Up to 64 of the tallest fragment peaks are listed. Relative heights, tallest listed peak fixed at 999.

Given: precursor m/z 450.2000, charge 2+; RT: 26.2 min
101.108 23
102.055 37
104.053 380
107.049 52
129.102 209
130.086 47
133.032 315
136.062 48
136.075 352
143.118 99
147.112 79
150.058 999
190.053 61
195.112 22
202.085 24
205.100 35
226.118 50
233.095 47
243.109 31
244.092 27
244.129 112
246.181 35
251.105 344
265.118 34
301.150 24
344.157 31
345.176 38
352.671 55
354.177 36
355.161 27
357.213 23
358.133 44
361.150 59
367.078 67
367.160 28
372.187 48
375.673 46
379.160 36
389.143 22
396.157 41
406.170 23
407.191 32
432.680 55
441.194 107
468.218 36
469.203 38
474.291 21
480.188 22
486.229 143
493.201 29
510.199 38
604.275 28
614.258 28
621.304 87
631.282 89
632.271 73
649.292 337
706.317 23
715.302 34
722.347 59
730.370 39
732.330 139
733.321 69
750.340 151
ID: KDQGGYTM
Match confidence: 98%
Close rivals: none close
Monoisotopic mass: 898.3855 Da
Bond coverage: 5 of 7
Protein: Microtubule-associated protein tau (MAPT, P10636)
Species: Homo sapiens
Precursor neutral mass: 898.385 Da
Termini: one end was not made by the enzyme
Order not fixed by the main ion series: K1-D2
Assigned peaks: 150.06: y1 +M, 251.11: y2 +T, 244.13: b2 +KD, 372.19: b3 +Q, 486.23: b5 +GG, 649.29: b6 +Y, 750.34: b7 +T, 375.67: b7^2+, 233.10: y2-18, 396.16: y3-18, 510.20: y5-18, 226.12: b2-18, 354.18: b3-18, 355.16: b3-17, 468.22: b5-18, 469.20: b5-17, 631.28: b6-18, 632.27: b6-17, 732.33: b7-18, 367.16: b7-17^2+, 101.11: a1, 722.35: a7, 441.19: precursor-18^2+, 243.11: QGG internal, 244.09: DQ internal, 265.12: YT internal, 358.13: DQGG internal, 379.16: GGYT internal, 406.17: QGGY internal, 104.05: M immonium, 136.08: Y immonium

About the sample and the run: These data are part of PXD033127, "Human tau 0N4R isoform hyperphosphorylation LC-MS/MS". The specimen is from Homo sapiens. Experimental condition: material: recombinant tau 0N4R protein; genotype: wild type tau; treatment: PKA then SAPK4 phosphorylation. The proteins had been digested by trypsin. The experiment used Q Exactive as its mass spectrometer.